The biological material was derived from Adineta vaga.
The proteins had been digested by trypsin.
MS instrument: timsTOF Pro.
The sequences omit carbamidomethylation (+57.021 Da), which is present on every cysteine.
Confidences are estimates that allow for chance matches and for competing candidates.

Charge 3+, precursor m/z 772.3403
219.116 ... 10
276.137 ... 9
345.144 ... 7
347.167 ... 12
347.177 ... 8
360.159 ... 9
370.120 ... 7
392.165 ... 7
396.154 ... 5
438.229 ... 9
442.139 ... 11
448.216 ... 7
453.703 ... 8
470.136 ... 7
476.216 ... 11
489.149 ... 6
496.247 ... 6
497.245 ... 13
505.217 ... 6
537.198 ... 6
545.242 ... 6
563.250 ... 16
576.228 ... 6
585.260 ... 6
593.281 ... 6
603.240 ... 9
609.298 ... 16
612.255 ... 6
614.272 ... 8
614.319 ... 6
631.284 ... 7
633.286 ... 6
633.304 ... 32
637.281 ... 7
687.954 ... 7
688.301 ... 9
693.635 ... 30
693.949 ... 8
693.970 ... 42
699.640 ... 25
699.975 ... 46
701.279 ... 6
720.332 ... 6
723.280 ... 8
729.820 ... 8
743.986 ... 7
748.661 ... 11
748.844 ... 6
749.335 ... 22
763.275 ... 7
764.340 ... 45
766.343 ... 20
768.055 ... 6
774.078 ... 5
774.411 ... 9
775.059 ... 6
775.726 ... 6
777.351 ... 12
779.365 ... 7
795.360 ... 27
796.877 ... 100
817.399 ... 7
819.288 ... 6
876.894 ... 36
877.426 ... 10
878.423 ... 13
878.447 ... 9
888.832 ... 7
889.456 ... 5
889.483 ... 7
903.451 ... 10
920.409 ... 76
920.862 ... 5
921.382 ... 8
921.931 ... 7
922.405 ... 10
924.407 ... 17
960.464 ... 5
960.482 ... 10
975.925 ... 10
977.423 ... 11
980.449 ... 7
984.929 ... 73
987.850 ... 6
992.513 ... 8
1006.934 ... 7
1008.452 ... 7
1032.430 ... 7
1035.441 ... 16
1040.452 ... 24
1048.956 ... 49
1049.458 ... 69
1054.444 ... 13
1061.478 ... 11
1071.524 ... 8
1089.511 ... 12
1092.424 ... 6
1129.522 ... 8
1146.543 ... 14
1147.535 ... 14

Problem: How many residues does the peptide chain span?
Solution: Number of residues: 19.

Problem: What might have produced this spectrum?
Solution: AFQESCPFDQDILMHYEGK
Estimated confidence: near certain, 99%

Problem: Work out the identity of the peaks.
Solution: y4 at 496.247 | y5 at 633.304 | y6 at 764.340 | y7 at 877.426 | y13^2+ at 796.877 | y14^2+ at 876.894 | y15^2+ at 920.409 | y16^2+ at 984.929 | y17^2+ at 1048.956 | y17^3+ at 699.640 | y18^3+ at 748.661 | b2 at 219.116 | b3 at 347.167 | b4 at 476.216 | b5 at 563.250 | b6 at 723.280 | y16-H2O^2+ at 975.925 | y17-NH3^2+ at 1040.452 | b5-H2O at 545.242 | precursor-H2O^3+ at 766.343 | int. QES at 345.144 | int. PFD at 360.159 | int. PFDQD at 603.240 | y17^3+ isotope at 699.975 | y17^2+ isotope at 1049.458